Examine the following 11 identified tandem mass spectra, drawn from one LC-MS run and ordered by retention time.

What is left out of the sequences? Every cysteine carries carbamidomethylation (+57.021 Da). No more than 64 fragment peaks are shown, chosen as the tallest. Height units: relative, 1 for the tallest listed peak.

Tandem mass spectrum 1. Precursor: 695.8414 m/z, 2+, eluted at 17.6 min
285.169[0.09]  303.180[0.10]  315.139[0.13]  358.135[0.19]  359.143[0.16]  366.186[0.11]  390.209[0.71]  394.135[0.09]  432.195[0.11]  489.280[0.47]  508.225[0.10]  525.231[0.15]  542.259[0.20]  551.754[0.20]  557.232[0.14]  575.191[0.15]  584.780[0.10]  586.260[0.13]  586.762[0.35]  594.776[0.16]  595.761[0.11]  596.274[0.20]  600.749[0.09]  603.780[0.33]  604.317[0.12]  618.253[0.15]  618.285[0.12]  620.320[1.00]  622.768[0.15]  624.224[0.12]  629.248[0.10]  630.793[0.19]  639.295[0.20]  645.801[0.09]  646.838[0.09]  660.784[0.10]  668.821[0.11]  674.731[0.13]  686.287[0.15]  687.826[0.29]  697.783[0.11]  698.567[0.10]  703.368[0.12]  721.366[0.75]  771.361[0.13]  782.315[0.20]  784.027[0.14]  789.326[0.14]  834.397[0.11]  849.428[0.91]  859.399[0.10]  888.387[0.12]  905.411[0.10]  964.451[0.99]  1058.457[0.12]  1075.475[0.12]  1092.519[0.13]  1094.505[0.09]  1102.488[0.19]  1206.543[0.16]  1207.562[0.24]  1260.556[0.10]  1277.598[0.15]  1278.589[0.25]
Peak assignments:
y_2 +QR 303.180
y_3 +S 390.209
y_4 +V 489.280
y_5 +M 620.320
y_6 +T 721.366
y_7 +Q 849.428
y_8 +D 964.451
y_9 +Q 1092.519
y_10 +N 1206.543
y_10^2 603.780
y_11 +A 1277.598
y_11^2 639.295
b_5 542.259
b_7 +QT 771.361
y_2-H2O 285.169
y_6-H2O 703.368
y_9-NH3 1075.475
y_10-H2O^2 594.776
y_11-NH3 1260.556
y_11-NH3^2 630.793
b_5-NH3 525.231
internal-NQD 358.135
Proposed peptides:
  IANQDQTMVSQR - 99%
Share of listed intensity explained: 55%

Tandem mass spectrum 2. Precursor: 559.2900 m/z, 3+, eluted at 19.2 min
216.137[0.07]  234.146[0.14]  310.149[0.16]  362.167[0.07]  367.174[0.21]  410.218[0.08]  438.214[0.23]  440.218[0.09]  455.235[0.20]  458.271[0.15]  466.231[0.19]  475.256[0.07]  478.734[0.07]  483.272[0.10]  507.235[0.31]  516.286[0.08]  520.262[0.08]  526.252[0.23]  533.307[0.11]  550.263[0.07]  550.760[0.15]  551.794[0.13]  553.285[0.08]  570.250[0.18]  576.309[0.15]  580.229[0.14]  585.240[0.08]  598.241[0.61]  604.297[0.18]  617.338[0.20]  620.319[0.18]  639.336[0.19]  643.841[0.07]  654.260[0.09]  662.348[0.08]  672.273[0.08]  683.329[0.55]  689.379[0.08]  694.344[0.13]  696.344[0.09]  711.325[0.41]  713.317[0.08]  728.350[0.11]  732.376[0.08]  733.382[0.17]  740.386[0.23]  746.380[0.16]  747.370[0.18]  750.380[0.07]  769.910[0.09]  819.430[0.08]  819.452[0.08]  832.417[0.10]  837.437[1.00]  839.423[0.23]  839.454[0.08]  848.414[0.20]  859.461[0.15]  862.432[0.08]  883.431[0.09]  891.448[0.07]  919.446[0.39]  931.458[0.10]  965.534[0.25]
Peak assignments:
y_2 +SK 234.146
y_4 +YE 526.252
y_5 +I 639.336
y_6 +T 740.386
y_7 +P 837.437
y_8 +K 965.534
y_8^2 483.272
b_3 +HAT 310.149
b_4 +G 367.174
b_5 +A 438.214
b_6 +C 598.241
b_7 +L 711.325
b_8 +K 839.423
y_2-H2O 216.137
y_7-H2O 819.430
y_7-H2O^2 410.218
b_6-H2O 580.229
b_9-NH3 919.446
a_6 570.250
a_7 683.329
precursor-H2O^3 553.285
internal-PTIY 475.256
internal-PTIYE 604.297
Proposed peptides:
  HATGACLKPTIYESK - 99%
Share of listed intensity explained: 55%

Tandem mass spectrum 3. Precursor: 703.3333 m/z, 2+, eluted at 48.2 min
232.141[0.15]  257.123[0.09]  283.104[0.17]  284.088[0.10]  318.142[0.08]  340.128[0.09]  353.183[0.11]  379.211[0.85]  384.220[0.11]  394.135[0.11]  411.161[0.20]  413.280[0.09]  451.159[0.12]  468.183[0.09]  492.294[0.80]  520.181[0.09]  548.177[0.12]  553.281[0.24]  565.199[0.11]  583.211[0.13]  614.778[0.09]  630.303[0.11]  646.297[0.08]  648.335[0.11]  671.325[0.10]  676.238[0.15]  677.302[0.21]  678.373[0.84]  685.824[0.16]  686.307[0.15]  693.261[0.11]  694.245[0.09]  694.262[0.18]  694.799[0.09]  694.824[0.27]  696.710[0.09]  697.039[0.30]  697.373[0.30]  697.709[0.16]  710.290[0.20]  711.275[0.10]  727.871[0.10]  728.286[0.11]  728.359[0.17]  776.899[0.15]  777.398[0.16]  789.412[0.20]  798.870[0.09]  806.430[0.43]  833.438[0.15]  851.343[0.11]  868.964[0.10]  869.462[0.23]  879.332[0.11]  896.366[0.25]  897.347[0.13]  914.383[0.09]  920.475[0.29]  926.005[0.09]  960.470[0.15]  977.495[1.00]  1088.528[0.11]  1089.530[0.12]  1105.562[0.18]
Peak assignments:
y_2 +GR 232.141
y_3 +F 379.211
y_4 +L 492.294
y_5 +W 678.373
y_6 +Q 806.430
y_7 +N 920.475
y_8 +G 977.495
y_9 +Q 1105.562
y_9^2 553.281
b_8 914.383
y_6-NH3 789.412
y_8-NH3 960.470
y_9-NH3 1088.528
y_11-NH3^2 630.303
b_3-H2O 283.104
b_3-NH3 284.088
b_4-H2O 411.161
b_5-H2O 468.183
b_6-NH3 583.211
b_7-H2O 710.290
b_7-NH3 711.275
b_8-H2O 896.366
b_8-NH3 897.347
precursor-NH3^2 694.824
y_9-NH3 isotope 1089.530
Proposed peptides:
  EGNQGNQWLFGR - 99%
Share of listed intensity explained: 59%

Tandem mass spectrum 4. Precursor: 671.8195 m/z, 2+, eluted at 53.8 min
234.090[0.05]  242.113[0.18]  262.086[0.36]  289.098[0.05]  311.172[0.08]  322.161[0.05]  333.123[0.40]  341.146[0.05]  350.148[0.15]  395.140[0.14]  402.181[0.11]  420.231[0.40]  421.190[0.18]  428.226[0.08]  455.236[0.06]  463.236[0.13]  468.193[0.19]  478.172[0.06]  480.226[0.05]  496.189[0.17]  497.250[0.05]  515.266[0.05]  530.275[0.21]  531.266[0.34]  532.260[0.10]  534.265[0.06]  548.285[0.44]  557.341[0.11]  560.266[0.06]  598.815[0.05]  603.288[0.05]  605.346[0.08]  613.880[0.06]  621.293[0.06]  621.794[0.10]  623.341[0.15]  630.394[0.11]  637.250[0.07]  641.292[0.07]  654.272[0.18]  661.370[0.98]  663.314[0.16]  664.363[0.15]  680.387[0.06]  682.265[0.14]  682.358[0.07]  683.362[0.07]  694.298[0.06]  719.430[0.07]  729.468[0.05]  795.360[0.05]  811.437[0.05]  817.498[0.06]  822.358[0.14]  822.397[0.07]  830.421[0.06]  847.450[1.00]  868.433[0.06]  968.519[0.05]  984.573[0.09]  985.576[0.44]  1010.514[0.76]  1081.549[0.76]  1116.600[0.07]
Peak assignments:
y_3 +CIK 420.231
y_4 +Q 548.285
y_5 +L 661.370
y_6 +W 847.450
y_7 +Y 1010.514
y_8 +A 1081.549
y_9^2 +C 621.293
b_2 +TC 262.086
b_3 +A 333.123
b_4 +Y 496.189
b_5 +W 682.265
y_4-H2O 530.275
y_6-NH3 830.421
y_7-NH3^2 497.250
b_4-H2O 478.172
a_2 234.090
a_4 468.193
a_5 654.272
internal-QC 289.098
internal-YW 350.148
internal-CAY 395.140
internal-LQC 402.181
internal-AYW 421.190
internal-WLQ 428.226
internal-YWL 463.236
internal-LQCI 515.266
Proposed peptides:
  TCAYWLQCIK - 99%
Share of listed intensity explained: 66%

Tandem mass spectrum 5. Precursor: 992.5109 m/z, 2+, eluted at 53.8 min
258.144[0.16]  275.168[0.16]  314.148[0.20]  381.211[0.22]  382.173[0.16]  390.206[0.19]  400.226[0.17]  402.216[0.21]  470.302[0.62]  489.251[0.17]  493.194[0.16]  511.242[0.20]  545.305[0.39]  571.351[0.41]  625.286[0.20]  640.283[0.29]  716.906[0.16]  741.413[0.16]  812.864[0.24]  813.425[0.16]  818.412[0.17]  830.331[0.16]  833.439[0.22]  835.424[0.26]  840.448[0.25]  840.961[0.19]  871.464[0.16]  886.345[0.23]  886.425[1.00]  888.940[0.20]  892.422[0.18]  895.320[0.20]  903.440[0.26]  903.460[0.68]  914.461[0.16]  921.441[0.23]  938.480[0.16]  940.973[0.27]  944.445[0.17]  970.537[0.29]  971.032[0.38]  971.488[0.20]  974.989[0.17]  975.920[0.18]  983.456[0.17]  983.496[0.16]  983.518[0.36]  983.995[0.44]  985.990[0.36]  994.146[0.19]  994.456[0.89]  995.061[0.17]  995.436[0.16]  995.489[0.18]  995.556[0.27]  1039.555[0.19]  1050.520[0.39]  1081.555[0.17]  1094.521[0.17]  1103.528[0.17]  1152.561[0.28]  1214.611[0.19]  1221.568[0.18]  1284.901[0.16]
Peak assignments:
y_4 545.305
y_7 +EQT 903.460
y_8 +F 1050.520
y_14^2 886.425
b_4 470.302
b_5 +T 571.351
b_7 +FD 833.439
b_9 +TF 1081.555
y_3-NH3 400.226
y_10-NH3^2 625.286
precursor-H2O^2 983.496
precursor-NH3^2 983.995
internal-ETFD 493.194
Proposed peptides:
  VLKETFDTFEQTQLER - 90%
Share of listed intensity explained: 31%

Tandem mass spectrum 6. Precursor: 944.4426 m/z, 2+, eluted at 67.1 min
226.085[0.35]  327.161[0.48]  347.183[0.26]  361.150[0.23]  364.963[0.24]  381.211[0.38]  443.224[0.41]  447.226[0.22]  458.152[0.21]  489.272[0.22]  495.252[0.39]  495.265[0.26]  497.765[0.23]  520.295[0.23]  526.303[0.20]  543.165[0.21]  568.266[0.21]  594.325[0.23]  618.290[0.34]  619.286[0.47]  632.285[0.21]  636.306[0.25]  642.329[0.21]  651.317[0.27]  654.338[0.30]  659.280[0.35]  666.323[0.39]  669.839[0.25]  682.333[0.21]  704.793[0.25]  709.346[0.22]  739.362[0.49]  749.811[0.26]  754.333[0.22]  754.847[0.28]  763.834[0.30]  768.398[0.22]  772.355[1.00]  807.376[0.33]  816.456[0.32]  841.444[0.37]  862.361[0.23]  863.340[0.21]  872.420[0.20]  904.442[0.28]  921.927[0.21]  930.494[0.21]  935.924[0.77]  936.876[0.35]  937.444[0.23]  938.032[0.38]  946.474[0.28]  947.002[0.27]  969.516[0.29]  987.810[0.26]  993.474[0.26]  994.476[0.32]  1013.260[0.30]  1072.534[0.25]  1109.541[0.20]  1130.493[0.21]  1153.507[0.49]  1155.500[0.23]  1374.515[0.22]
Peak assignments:
y_3 +FSK 381.211
y_4 +N 495.252
y_5 +V 594.325
y_6 +D 709.346
y_8 +HF 993.474
y_9 +C 1153.507
y_13^2 772.355
y_15^2 +SI 872.420
b_7 636.306
b_14^2 754.333
y_13-NH3^2 763.834
b_4-H2O 327.161
b_7-H2O 618.290
precursor-NH3^2 935.924
y_8 isotope 994.476
Proposed peptides:
  SGSISGFVCHFDVNFSK - 99%
Share of listed intensity explained: 31%

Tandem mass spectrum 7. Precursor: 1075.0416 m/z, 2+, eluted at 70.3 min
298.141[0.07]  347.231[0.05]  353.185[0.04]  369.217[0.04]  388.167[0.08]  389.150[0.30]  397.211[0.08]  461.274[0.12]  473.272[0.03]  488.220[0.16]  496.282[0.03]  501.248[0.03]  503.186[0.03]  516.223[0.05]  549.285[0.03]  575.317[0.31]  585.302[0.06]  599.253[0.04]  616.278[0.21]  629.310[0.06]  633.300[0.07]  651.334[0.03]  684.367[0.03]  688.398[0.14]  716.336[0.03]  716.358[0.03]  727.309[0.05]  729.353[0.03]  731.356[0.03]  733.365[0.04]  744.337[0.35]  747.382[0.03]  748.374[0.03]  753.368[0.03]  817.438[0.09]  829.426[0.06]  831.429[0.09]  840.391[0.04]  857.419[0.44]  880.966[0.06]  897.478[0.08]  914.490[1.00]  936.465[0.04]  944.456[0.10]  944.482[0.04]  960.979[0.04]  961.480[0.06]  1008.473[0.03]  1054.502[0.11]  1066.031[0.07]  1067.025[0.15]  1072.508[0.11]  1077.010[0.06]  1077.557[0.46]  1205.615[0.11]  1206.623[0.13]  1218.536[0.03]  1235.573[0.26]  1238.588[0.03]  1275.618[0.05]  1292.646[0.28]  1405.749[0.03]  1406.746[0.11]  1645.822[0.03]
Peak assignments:
y_3 +SIK 347.231
y_4 +N 461.274
y_5 +N 575.317
y_6 +I 688.398
y_7 +E 817.438
y_8 +P 914.490
y_9 +Y 1077.557
y_10 +Q 1205.615
y_11 +S 1292.646
y_12 +L 1405.749
y_14^2 +QQ 831.429
y_15^2 +V 880.966
y_16^2 +C 960.979
b_3 +DIC 389.150
b_4 +V 488.220
b_5 +Q 616.278
b_6 +Q 744.337
b_7 +L 857.419
b_8 +S 944.456
b_9 +Q 1072.508
b_10 +Y 1235.573
y_8-NH3 897.478
y_11-NH3 1275.618
b_5-NH3 599.253
b_6-NH3 727.309
b_7-NH3 840.391
b_9-H2O 1054.502
b_10-NH3 1218.536
a_6 716.336
a_7 829.426
precursor-H2O^2 1066.031
internal-CVQ 388.167
internal-ICVQ 501.248
internal-CVQQ 516.223
y_16^2 isotope 961.480
y_10 isotope 1206.623
Proposed peptides:
  DICVQQLSQYPEINNSIK - 99%
Share of listed intensity explained: 81%

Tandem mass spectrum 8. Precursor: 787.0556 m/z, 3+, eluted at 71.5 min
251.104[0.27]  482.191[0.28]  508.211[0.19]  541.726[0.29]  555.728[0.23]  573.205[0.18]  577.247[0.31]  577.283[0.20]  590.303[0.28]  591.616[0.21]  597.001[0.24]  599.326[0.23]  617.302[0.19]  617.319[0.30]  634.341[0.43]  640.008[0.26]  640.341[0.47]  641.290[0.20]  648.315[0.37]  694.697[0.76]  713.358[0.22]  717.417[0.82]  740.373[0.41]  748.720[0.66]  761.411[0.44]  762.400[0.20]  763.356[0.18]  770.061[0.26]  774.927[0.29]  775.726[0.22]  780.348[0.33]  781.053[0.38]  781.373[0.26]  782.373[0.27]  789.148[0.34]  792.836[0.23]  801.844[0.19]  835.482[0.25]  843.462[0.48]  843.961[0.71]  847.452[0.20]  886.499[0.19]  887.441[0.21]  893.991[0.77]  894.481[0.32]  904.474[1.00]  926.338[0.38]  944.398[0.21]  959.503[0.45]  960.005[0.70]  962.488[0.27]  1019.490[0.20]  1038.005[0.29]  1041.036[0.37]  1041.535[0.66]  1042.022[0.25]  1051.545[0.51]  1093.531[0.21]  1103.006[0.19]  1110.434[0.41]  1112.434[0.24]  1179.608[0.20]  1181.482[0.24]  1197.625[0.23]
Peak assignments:
y_12^2 717.417
y_13^2 +D 774.927
y_14^2 +H 843.462
y_15^2 +T 893.991
y_16^2 +M 959.503
y_16^3 640.008
y_17^2 +Y 1041.036
y_18^3 +Y 748.720
b_4 573.205
b_7 +THD 926.338
b_9 +VR 1181.482
a_2 251.104
precursor-H2O^3 781.053
precursor-NH3^3 781.373
y_16^3 isotope 640.341
y_14^2 isotope 843.961
y_16^2 isotope 960.005
y_17^2 isotope 1041.535
Proposed peptides:
  DYYMTHDVRPPFTYATLIR - 90%
Share of listed intensity explained: 38%

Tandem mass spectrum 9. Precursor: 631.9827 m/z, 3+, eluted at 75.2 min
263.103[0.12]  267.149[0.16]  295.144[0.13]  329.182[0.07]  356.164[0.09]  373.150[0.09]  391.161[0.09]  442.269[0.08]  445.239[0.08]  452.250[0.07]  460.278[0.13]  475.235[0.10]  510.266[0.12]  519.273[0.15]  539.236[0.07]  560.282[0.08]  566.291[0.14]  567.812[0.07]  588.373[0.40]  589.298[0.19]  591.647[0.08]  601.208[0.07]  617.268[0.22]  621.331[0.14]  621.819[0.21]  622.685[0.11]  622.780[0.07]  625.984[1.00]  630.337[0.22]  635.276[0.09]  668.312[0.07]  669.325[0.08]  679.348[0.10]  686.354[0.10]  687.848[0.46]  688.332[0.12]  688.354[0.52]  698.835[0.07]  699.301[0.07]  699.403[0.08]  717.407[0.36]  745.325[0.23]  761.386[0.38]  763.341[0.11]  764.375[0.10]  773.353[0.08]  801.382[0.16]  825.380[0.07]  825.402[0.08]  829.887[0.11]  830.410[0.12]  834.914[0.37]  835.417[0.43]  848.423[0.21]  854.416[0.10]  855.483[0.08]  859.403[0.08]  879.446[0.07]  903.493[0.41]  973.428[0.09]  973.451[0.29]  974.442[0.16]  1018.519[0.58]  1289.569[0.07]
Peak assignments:
y_4 460.278
y_5 +K 588.373
y_6 +E 717.407
y_7 +W 903.493
y_7^2 452.250
y_8 +D 1018.519
y_10^2 +QI 630.337
y_11^2 +D 687.848
y_12^2 +F 761.386
y_13^2 +F 834.914
y_14^3 +P 589.298
b_5 635.276
b_6 +Q 763.341
y_3-H2O 329.182
y_4-H2O 442.269
y_6-H2O 699.403
y_10-H2O^2 621.331
y_10-NH3^2 621.819
y_11-NH3^2 679.348
b_3-NH3 356.164
b_5-H2O 617.268
b_6-H2O 745.325
b_7-NH3 859.403
b_8-H2O 973.451
b_8-NH3 974.442
b_10-NH3 1289.569
b_13-H2O^2 829.887
precursor-H2O^3 625.984
internal-FD 263.103
internal-FF-CO 267.149
internal-FF 295.144
internal-FDQ 391.161
y_11^2 isotope 688.354
y_13^2 isotope 835.417
Proposed peptides:
  QPFFDQIDWEKLEAK - 99%
Share of listed intensity explained: 74%

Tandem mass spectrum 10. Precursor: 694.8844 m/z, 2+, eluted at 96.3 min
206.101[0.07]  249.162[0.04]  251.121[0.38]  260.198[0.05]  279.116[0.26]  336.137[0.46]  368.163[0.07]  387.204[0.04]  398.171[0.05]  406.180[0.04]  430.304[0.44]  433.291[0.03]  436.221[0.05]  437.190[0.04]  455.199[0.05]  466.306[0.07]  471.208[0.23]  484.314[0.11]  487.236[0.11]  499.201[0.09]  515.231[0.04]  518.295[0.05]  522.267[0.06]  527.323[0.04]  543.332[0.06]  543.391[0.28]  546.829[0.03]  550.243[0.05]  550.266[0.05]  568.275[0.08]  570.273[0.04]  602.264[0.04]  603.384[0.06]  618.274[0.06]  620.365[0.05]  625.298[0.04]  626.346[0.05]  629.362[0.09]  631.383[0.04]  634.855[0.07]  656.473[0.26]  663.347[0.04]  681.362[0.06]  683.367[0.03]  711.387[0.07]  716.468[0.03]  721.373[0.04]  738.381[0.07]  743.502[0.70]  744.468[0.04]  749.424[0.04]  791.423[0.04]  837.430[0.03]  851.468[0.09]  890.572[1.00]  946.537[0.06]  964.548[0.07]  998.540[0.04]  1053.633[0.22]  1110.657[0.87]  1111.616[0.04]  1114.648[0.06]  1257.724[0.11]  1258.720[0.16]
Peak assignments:
y_2 +LK 260.198
y_4 +GL 430.304
y_5 +I 543.391
y_6 +L 656.473
y_7 +S 743.502
y_8 +F 890.572
y_9 +Y 1053.633
y_9^2 527.323
y_10 +G 1110.657
y_11 +F 1257.724
y_11^2 629.362
b_2 +MF 279.116
b_3 +G 336.137
b_4 +Y 499.201
y_10-H2O^2 546.829
y_11-H2O^2 620.365
a_2 251.121
a_4 471.208
internal-FGY 368.163
internal-YFS 398.171
internal-FGYF 515.231
y_11 isotope 1258.720
Proposed peptides:
  MFGYFSLIGLLK - 99%
Share of listed intensity explained: 72%

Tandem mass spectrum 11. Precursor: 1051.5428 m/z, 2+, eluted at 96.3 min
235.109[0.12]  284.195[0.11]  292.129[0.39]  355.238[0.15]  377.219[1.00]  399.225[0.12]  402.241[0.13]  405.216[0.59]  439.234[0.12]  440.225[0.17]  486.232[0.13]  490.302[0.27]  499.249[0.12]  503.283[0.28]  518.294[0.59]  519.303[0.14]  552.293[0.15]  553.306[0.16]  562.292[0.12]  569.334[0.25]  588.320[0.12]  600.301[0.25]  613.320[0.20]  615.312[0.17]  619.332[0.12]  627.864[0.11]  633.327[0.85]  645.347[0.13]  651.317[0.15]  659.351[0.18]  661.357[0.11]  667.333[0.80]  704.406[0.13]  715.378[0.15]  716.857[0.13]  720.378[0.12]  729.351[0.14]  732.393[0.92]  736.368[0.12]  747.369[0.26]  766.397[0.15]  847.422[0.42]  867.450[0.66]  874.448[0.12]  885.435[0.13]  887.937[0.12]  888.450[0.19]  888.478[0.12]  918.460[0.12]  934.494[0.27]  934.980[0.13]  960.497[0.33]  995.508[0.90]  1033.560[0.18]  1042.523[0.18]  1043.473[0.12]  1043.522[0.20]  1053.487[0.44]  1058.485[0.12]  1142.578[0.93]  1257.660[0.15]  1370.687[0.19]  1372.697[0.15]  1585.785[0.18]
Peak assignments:
y_4 552.293
y_5 +D 667.333
y_6 +V 766.397
y_7 +T 867.450
y_8 +Q 995.508
y_9 +F 1142.578
y_11 +DL 1370.687
y_16^2 934.494
b_2 +AY 235.109
b_3 +G 292.129
b_4 +L 405.216
b_5 +L 518.294
b_6 +D 633.327
b_7 +V 732.393
b_8 +D 847.422
b_9 +L 960.497
y_10-H2O^2 619.332
b_6-H2O 615.312
a_4 377.219
a_5 490.302
precursor-H2O^2 1042.523
internal-GLL 284.195
internal-GLLD 399.225
Proposed peptides:
  AYGLLDVDLFQTVDLYEK - 99%
Share of listed intensity explained: 61%

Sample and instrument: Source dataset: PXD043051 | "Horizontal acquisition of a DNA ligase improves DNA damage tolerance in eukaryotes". Sampled organism(s): Adineta vaga. Recorded for this sample: material: whole animal soluble protein extract. Digestion enzyme: trypsin. Spectrometer: timsTOF Pro.